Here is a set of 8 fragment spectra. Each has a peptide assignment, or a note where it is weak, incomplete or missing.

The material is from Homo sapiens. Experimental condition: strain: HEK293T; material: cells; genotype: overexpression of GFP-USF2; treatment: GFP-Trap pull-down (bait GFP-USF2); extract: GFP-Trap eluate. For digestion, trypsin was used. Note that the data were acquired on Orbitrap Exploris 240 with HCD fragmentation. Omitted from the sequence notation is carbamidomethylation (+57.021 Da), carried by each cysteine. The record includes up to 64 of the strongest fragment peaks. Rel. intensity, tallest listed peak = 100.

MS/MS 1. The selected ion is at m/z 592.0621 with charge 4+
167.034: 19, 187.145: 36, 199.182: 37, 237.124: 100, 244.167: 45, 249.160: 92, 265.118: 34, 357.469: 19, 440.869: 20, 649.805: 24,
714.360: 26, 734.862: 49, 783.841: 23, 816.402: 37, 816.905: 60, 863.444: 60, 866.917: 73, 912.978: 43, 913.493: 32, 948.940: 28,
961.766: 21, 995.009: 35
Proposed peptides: none found
Observed mass: 2364.219 Da

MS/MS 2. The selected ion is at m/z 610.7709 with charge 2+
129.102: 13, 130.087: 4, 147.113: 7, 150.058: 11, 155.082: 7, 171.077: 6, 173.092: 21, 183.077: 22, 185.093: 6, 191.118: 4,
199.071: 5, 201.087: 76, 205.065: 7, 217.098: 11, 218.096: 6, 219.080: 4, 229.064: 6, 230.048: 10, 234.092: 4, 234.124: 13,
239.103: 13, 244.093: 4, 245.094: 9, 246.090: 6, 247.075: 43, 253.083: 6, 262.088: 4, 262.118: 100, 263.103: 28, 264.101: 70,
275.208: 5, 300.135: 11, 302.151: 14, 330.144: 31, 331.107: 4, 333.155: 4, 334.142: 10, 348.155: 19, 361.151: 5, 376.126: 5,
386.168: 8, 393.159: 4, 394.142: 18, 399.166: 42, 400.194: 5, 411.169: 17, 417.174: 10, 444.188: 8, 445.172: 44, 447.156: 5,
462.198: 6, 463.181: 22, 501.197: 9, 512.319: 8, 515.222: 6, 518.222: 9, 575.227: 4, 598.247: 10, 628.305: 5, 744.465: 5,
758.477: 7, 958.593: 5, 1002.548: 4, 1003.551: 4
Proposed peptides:
* EAFNMIDQN(-nh3)R: 0.60
* EAFNMIDQ(-nh3)NR: 0.15
Observed mass: 1219.527 Da
Ions assigned (top candidate): 173.092 (a2), 183.077 (b2-H2O), 201.087 (b2), 330.144 (b3-H2O), 333.155 (int. AFN), 348.155 (b3), 393.159 (int. FNM), 400.194 (y3), 444.188 (b4-H2O), 445.172 (b4-NH3), 462.198 (b4), 515.222 (y4), 575.227 (b5-H2O), 628.305 (y5)

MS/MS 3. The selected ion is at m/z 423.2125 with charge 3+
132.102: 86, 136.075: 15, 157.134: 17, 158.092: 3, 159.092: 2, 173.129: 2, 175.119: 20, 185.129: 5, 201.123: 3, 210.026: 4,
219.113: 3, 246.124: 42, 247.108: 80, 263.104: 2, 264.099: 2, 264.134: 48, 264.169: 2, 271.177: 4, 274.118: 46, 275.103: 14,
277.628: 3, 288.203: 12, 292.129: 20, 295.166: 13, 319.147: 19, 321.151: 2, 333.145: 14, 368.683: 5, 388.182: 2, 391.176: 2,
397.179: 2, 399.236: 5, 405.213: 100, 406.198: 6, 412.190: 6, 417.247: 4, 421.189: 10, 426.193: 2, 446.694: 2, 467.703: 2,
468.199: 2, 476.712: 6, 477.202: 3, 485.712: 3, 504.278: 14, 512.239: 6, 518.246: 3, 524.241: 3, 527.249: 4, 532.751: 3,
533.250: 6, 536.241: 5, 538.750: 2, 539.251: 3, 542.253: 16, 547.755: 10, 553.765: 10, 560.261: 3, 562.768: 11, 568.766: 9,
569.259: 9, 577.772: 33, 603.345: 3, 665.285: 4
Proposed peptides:
* LALEAEVSELR plus a calcium ion in place of two protons (+37.947 Da), site not determined: 0.90
From protein: Myosin-14 (MYH14, Q7Z406)
Observed mass: 1266.616 Da
Ions assigned: 157.134 (a2), 158.092 (y1-NH3), 175.119 (y1), 185.129 (b2), 271.177 (y2-NH3), 288.203 (y2), 399.236 (y3-H2O), 417.247 (y3), 421.189 (y7²⁺), 477.202 (y8-NH3²⁺), 485.712 (y8²⁺), 504.278 (y4), 533.250 (y9-H2O²⁺), 542.253 (y9²⁺), 568.766 (y10-H2O²⁺), 569.259 (y10-NH3²⁺), 577.772 (y10²⁺), 603.345 (y5), 665.285 (b6)

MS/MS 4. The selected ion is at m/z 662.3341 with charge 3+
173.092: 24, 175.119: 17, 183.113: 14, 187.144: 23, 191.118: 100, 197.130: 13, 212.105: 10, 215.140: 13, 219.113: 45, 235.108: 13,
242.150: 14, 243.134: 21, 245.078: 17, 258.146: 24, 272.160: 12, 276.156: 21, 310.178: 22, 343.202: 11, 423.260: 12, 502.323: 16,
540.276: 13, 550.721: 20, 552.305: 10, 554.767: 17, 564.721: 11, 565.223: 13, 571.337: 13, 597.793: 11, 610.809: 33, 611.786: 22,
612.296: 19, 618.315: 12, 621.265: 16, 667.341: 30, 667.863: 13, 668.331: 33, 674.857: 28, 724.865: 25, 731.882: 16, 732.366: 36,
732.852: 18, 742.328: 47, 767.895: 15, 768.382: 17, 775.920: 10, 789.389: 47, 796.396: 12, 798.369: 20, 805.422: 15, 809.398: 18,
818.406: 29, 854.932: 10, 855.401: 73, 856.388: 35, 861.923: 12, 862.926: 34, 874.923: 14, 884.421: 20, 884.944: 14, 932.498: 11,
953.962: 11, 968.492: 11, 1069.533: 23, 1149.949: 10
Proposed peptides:
* AFMTADLPNELIELLEK, carrying a potassium ion in place of a proton (+37.956 Da) at an undetermined site: 0.90
Observed mass: 1983.980 Da
Ions assigned: 191.118 (a2), 219.113 (b2), 258.146 (y2-H2O), 276.156 (y2), 502.323 (y4), 618.315 (y10²⁺), 674.857 (y11²⁺), 732.366 (y12²⁺), 767.895 (y13²⁺), 809.398 (y14-H2O²⁺), 818.406 (y14²⁺), 874.923 (y15-H2O²⁺)

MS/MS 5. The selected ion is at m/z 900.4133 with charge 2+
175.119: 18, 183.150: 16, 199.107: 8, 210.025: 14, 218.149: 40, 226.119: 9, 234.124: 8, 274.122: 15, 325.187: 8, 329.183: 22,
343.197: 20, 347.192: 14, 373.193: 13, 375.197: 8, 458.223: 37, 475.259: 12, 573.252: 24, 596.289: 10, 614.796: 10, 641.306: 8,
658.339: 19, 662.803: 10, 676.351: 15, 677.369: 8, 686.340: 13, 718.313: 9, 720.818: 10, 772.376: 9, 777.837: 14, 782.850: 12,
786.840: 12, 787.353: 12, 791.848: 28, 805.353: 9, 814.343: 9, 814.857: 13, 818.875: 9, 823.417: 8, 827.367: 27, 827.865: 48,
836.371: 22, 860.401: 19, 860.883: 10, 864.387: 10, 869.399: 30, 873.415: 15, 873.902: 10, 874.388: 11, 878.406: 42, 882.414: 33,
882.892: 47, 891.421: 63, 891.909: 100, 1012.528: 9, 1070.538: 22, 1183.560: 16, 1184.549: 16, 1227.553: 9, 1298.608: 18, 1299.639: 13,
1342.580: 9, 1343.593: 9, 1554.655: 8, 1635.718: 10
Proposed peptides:
* KVDDDLGTIESLEEAK + a calcium ion in place of two protons (+37.947 Da) (site open): 0.90
From protein: Myosin-10 (MYH10, P35580)
Observed mass: 1798.812 Da
Ions assigned: 218.149 (y2), 325.187 (b3-H2O), 329.183 (y3-H2O), 343.197 (b3), 347.192 (y3), 458.223 (b4), 573.252 (b5), 658.339 (y6-H2O), 662.803 (b12²⁺), 676.351 (y6), 686.340 (b6), 718.313 (b13-H2O²⁺), 720.818 (y13-NH3²⁺), 777.837 (y14-H2O²⁺), 782.850 (b14-H2O²⁺), 786.840 (y14²⁺), 791.848 (b14²⁺), 827.367 (b15²⁺), 827.865 (y15-NH3²⁺), 836.371 (y15²⁺), 891.421 (prec-H2O²⁺), 891.909 (prec-NH3²⁺), 1342.580 (y12), 1343.593 (y12 isotope), 1554.655 (y14-H2O), 1635.718 (b15-H2O)

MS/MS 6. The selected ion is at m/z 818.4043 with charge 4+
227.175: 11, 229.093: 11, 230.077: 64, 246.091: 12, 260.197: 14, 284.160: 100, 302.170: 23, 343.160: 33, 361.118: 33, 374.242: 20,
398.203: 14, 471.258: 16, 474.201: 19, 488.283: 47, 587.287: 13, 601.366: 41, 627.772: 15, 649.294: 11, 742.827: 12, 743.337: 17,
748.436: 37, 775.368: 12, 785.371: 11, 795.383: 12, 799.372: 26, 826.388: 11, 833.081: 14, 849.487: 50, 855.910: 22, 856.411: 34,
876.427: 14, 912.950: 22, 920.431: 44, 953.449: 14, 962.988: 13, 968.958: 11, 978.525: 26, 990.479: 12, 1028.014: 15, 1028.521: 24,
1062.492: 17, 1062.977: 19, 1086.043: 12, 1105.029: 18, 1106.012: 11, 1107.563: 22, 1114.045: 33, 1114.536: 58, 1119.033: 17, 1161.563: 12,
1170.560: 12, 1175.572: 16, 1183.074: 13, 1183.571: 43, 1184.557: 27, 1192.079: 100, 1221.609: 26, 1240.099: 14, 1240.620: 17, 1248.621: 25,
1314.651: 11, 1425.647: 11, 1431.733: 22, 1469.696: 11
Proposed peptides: no peptide assigned
Observed mass: 3269.588 Da

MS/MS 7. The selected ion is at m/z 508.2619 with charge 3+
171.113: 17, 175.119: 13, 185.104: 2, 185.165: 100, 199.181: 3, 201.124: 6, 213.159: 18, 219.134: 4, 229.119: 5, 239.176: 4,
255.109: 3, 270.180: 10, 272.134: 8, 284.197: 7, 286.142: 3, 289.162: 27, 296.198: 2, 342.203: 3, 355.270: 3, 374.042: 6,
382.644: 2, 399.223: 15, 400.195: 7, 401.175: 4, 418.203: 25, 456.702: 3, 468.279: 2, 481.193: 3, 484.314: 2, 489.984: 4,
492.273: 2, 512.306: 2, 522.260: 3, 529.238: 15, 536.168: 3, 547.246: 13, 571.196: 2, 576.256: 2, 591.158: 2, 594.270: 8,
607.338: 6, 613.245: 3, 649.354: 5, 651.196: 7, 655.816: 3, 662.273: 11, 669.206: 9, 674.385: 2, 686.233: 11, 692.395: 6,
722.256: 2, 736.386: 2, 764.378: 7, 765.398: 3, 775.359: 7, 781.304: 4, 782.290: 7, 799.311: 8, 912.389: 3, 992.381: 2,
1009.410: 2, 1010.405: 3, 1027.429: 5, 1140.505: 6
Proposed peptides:
* LVGILDILDEENR and an aluminium ion in place of three protons (+23.958 Da), position not fixed by the fragments: 0.90
From protein: Unconventional myosin-VI (MYO6, Q9UM54)
Observed mass: 1521.764 Da
Ions assigned: 171.113 (int. GI), 175.119 (y1), 185.165 (a2), 201.124 (int. LD-CO), 213.159 (b2), 229.119 (int. LD), 270.180 (b3), 272.134 (y2-NH3), 284.197 (int. GIL), 289.162 (y2), 342.203 (int. ILD), 399.223 (int. GILD), 400.195 (y3-H2O), 401.175 (y3-NH3), 418.203 (y3), 456.702 (y7²⁺), 529.238 (y4-H2O), 547.246 (y4), 655.816 (y11²⁺), 669.206 (y5-NH3), 686.233 (y5), 781.304 (y6-H2O), 782.290 (y6-NH3), 799.311 (y6), 912.389 (y7), 1009.410 (y8-H2O), 1010.405 (y8-NH3), 1027.429 (y8), 1140.505 (y9)

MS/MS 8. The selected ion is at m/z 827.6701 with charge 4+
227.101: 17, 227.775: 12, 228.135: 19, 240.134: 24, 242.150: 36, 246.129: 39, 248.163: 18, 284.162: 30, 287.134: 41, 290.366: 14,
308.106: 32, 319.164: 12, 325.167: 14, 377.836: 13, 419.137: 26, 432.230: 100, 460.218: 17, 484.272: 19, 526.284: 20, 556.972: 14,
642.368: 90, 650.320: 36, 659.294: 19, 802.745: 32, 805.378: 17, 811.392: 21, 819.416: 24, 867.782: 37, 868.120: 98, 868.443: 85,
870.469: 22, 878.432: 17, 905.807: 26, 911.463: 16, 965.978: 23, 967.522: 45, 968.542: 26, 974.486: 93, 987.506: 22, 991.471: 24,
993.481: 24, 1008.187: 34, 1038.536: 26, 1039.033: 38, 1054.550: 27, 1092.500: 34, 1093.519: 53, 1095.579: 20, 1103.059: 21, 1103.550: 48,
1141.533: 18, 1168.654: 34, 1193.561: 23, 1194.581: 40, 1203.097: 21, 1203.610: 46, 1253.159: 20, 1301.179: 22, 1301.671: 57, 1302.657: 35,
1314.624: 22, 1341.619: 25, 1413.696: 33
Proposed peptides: unknown
Observed mass: 3306.651 Da